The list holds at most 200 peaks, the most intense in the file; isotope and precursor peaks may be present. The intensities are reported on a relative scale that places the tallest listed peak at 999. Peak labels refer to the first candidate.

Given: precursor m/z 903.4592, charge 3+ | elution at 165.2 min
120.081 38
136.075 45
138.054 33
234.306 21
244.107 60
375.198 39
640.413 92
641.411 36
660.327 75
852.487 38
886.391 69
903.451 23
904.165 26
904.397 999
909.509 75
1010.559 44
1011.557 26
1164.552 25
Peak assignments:
120.081: imm. F
136.075: imm. Y
244.107: b2+
640.413: y6+
641.411: y6+ iso1
852.487: y8+
903.451: parent+++
909.509: y9+
1010.559: y10+
1011.557: y10+ iso1
1164.552: b9+
Potential peptides:
- GWVWNQFFVIEEYTGPDPVLVGR	0.90
Calculated monoisotopic mass: 2707.3435 Da; Share of listed intensity explained: 28%; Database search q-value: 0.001; Organism: Homo sapiens; Neutral mass: 2707.356 Da; Residues the ladder does not order: G1-W2, V3-V9, I10-Y13, P16-D17, P18-R23

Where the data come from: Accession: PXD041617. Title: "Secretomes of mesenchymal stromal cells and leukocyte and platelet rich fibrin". Material from Homo sapiens was analysed. Conditioned media (48 h supplement-free culture or L-PRF), 3 kDa ultrafiltration, BCA assay, 10 µg protein trypsin digested; 0.5 µg peptides on Ultimate 3000 nano-LC with Orbitrap Exploris 480, label-free quantitation. The sample: material: L-PRF conditioned medium; extract: conditioned medium, 3 kDa ultrafiltration. The proteins underwent trypsin digestion. Fragmentation = HCD.